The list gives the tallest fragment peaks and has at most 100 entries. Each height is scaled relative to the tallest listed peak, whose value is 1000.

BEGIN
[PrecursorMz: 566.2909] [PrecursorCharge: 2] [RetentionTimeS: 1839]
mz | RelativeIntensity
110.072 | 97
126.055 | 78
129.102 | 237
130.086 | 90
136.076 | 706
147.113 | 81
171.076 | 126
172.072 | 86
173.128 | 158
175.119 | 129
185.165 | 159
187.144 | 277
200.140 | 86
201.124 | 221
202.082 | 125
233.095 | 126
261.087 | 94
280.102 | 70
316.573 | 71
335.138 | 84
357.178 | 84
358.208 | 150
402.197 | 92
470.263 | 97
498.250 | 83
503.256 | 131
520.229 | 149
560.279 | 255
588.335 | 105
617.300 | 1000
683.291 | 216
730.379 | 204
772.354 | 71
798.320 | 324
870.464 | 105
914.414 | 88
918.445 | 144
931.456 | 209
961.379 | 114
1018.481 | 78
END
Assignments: 175.119 y1 | 503.256 y5 | 560.279 y6 | 617.300 y7 | 730.379 y8 | 931.456 y10 | 1018.481 y11 | 201.124 b2 | 402.197 b4 | 357.178 y8-NH3²⁺ | 498.250 b5-NH3 | 173.128 a2
Ranked matches:
1. LSSNLGGPGSSR (0.99)
Modified residues: none
Formula: C45H78N16O18
Calculated mass: 1130.5680 Da
Precursor mass error: -0.7 ppm
Share of listed intensity explained: 39%

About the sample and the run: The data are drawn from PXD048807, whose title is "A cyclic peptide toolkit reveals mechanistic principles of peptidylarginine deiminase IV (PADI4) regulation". The specimen is from Mus musculus. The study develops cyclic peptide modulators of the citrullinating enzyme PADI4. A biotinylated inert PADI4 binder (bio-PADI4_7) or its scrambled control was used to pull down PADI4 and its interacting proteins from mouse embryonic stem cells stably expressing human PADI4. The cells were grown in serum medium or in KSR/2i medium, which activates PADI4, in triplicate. Sample details: strain: E14 mouse embryonic stem cells; material: cell lysate; genotype: stable expression of human PADI4; extract: cyclic peptide pull-down. Cleaved with trypsin. The instrument in this experiment was Q Exactive; ions were fragmented by HCD.